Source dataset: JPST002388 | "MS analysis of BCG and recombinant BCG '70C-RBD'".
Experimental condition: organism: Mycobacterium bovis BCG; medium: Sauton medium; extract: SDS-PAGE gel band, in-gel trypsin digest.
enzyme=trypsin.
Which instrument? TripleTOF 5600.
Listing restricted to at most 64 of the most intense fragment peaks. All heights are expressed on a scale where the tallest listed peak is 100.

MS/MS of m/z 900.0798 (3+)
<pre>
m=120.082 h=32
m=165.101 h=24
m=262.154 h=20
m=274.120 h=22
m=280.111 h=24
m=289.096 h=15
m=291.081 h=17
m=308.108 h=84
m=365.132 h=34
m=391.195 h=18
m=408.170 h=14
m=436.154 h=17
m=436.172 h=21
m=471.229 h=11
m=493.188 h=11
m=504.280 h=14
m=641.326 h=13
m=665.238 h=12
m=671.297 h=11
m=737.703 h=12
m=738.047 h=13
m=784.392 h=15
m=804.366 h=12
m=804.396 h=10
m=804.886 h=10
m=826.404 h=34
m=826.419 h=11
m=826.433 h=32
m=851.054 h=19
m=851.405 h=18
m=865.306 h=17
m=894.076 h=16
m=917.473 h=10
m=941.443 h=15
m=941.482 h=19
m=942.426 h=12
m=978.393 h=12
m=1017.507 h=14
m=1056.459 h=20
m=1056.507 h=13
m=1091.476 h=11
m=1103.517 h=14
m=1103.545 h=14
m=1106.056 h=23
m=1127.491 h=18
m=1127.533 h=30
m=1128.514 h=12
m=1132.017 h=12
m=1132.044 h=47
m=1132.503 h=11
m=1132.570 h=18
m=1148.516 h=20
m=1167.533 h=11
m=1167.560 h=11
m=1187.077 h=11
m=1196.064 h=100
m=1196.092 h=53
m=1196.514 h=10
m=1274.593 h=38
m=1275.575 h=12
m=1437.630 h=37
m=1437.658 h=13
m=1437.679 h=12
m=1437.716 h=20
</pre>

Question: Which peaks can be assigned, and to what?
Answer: 262.154: y2+; 391.195: y3+; 504.280: y4+; 641.326: y5+; 826.419: y7+; 941.443: y8+; 471.229: y8++; 1056.459: y9+; 1127.491: y10+; 1274.593: y11+; 1437.630: y12+; 804.366: y14++; 917.473: y16++; 1017.507: y18++; 1103.517: y20++; 1132.044: y21++; 1167.560: y22++; 1196.064: y23++; 851.054: y24+++; 308.108: b2+; 365.132: b3+; 436.172: b4+; 493.188: b5+; 665.238: b7+; 865.306: b9+; 978.393: b10+; 1091.476: b11+; 1148.516: b12+; 1187.077: y23-H2O++; 280.111: a2+; 408.170: a4+; 894.076: p-H2O+++; 289.096: int C(cam)GA; 120.082: immonium F; 1275.575: y11+ iso1

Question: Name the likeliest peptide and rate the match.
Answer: FC(cam)GAGGDAELLGLYFADDGQHLESR 0.99